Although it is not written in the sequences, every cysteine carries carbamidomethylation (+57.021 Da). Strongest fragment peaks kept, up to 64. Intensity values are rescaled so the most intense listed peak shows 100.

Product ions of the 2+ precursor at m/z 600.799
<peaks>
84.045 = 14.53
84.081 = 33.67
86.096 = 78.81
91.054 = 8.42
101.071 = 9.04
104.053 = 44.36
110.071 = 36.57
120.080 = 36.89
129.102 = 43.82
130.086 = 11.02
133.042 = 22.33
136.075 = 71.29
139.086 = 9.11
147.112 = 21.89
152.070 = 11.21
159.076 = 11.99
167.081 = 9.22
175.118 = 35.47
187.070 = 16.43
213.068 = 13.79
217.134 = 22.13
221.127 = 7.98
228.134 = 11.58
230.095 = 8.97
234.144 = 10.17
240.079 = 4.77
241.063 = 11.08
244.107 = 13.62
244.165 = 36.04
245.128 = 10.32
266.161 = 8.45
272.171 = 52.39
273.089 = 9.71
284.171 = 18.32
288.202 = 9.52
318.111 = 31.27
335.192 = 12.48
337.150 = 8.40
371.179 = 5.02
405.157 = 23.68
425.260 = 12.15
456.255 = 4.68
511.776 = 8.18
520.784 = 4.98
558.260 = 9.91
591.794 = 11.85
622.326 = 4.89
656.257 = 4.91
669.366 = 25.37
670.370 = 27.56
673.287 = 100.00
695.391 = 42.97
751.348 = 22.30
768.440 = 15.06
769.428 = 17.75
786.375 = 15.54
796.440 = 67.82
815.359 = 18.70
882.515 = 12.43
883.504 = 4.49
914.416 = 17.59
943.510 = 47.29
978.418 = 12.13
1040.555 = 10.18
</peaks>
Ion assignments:
| m/z | ion |
|---|---|
| 86.096 | L/I immonium |
| 110.071 | H immonium |
| 120.080 | F immonium |
| 133.042 | a1 |
| 175.118 | y1 |
| 230.095 | a2 |
| 240.079 | b2-H2O |
| 288.202 | y2 |
| 405.157 | b3 |
| 425.260 | y3 |
| 511.776 | y9-H2O++ |
| 520.784 | y9++ |
| 591.794 | prec-H2O++ |
| 695.391 | y6 |
| 796.440 | y7 |
| 943.510 | y8 |
| 1040.555 | y9 |
Peptide call: CPFTGNVHIR
How sure: 99%
Other contenders: -
Modified residues: only the fixed ones | Molecular formula: C52H81N17O14S | Calculated mass: 1199.5870 Da | Bond coverage: 7 of 9 | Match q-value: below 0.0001 | Protein: Small ribosomal subunit protein uS17 (MEDL_13170, A0A8S3QVD1) | Protein positions: 55-64 | Species: Mytilus edulis | Observed mass: 1199.583 Da

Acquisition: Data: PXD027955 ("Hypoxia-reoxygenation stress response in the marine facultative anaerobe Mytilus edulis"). The sample derives from Mytilus edulis. Sample details: material: digestive gland mitochondria; extract: phosphoprotein enrichment; treatment: normoxic control. Enzymatic digestion was performed using trypsin. The spectra were recorded on Q Exactive.